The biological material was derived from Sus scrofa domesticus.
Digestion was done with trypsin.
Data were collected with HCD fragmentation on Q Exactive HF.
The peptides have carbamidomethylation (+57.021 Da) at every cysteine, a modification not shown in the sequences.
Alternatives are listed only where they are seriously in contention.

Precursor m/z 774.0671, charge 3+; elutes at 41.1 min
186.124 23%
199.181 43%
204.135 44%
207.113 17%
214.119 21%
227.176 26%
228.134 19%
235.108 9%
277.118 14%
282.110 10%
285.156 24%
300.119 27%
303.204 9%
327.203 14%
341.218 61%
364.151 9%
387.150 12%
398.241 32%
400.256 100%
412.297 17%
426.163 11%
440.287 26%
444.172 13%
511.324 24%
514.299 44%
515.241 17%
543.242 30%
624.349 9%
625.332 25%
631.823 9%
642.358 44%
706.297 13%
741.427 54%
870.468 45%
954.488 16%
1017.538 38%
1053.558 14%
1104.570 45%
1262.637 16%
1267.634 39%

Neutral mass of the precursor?
First m/z − 1.00728, then × 3: 2319.179 Da.

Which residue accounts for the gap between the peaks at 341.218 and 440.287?
Gap 99.069: valine (V), residue mass 99.068.

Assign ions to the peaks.
y2 +GK	204.135
y3 +V	303.204
y4 +P	400.256
y5 +N	514.299
y6 +Q	642.358
y7 +V	741.427
y8 +E	870.468
y9 +F	1017.538
y10 +S	1104.570
y11 +Y	1267.634
b2 +II	227.176
b3 +N	341.218
b4 +V	440.287
b5 +A	511.324
b10	954.488
b11 +V	1053.558
y2-H2O	186.124
y6-NH3	625.332
a2	199.181
internal SF-CO	207.113
internal NV	214.119
internal IN	228.134
internal SF	235.108
internal FE	277.118
internal PSD-H2O	282.110
internal NVA	285.156
internal PSD	300.119
internal INV	327.203
internal SFE	364.151
internal PSDS	387.150
internal INVA	398.241
internal PSDSG	444.172
internal PSDSGV	543.242

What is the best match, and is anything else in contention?
IINVAPSDSGVYSFEVQNPVGK
ID confidence: high, 99%
Other candidates: none found

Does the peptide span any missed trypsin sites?
Missed cleavages: none.

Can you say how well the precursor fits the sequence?
The expected m/z is 774.0655, making the error +2.1 ppm.

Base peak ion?
The m/z 400.256 peak is y4, meaning the last 4 residues (PVGK), charge 1+.

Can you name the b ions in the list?
b2, b3, b4, b5, b10 and b11.